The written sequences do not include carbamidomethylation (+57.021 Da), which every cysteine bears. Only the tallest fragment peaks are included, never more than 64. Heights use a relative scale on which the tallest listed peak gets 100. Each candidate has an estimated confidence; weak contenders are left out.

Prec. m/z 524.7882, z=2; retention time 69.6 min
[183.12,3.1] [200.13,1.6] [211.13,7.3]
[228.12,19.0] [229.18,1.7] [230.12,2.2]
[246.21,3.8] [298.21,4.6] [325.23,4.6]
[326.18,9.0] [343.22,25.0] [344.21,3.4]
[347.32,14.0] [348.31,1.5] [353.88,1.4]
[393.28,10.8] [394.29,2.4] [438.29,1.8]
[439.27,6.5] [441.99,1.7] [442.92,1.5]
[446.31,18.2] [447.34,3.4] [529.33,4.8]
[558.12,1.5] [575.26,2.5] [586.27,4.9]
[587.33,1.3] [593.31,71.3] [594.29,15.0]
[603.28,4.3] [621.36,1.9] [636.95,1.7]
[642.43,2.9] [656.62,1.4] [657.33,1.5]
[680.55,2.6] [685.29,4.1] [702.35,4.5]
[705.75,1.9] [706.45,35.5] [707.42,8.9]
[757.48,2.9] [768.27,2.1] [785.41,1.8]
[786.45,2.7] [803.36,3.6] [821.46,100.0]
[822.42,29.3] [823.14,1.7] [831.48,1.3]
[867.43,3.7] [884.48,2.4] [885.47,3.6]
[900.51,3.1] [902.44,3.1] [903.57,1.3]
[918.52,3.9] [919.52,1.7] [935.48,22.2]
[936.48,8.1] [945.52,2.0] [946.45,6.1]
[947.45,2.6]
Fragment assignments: [(246.21, "y2"), (347.32, "y3"), (446.31, "y4"), (593.31, "y5"), (706.45, "y6"), (821.46, "y7"), (935.48, "y8"), (228.12, "b2"), (343.22, "b3"), (603.28, "b5"), (702.35, "b6"), (803.36, "b7"), (902.44, "b8"), (918.52, "y8-NH3"), (211.13, "b2-NH3"), (325.23, "b3-H2O"), (326.18, "b3-NH3"), (439.27, "b4-NH3"), (586.27, "b5-NH3"), (685.29, "b6-NH3"), (786.45, "b7-NH3"), (884.48, "b8-H2O"), (885.47, "b8-NH3"), (447.34, "y4 13C"), (587.33, "b5-NH3 13C"), (594.29, "y5 13C"), (707.42, "y6 13C"), (822.42, "y7 13C"), (903.57, "b8 13C"), (919.52, "y8-NH3 13C"), (936.48, "y8 13C")]
Peptide matches:
* LNDIM[+15.9949]VTVK [0.99]
PTMs: oxidation on M5; Elemental formula: C45H81N11O15S; Monoisotopic mass: 1047.5634 Da; Error: -1.5 ppm; Intensity explained: 83%; Bond coverage: 8 of 8; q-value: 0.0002; Protein match: Putative exported protein (Bd3088, Q6MIR2); Taxon: Bdellovibrio bacteriovorus; Measured neutral mass: 1047.562 Da

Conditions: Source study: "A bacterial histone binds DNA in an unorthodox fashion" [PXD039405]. Conditions of this sample: organism: Bdellovibrio bacteriovorus; material: cells; extract: sucrose gradient top fraction (soluble cytosolic proteins); method: LTQ Orbitrap Velos, CID, 120 min stepped gradient. The proteins underwent trypsin digestion. Spectra were acquired by CID fragmentation. Fragment tolerance: 0.5 m/z.